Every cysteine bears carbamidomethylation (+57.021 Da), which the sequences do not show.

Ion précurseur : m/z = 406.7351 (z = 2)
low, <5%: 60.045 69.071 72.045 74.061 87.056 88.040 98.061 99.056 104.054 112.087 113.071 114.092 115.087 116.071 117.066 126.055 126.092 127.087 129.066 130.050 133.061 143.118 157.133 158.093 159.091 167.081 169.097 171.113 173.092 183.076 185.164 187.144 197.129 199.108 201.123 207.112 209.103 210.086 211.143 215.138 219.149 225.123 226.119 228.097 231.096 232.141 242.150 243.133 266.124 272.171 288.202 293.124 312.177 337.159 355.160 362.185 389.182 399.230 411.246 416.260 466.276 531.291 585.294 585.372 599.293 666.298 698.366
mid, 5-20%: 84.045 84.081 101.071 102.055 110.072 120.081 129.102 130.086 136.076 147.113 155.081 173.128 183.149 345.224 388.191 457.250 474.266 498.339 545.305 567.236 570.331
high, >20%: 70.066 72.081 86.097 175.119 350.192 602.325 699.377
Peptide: IPGAEGLR (0.99)
Elemental formula: C35H61N11O11; Explained intensity: 63%; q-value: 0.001; Neutral mass: 811.456 Da
Assignments:
y1	175.119
y2	288.202
y3	345.224
y4	474.266
y5	545.305
y6	602.325
y7	699.377
y7 2+	350.192
b2	211.143
y1-NH3	158.093
y6-NH3	585.294
a2	183.149
int(GA-CO)	101.071
int(PG-CO)	127.087
int(GA)	129.066
int(GL-CO)	143.118
int(PG)	155.081
int(GL)	171.113
int(PGA)	226.119
int(PGAE)	355.160
P immonium	70.066
E-H2O immonium	84.045
L/I immonium	86.097
E immonium	102.055
R-NH3 immonium	112.087

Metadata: Sample origin: Mus musculus. The proteins had been digested by trypsin. The measurements were made on Q Exactive Plus.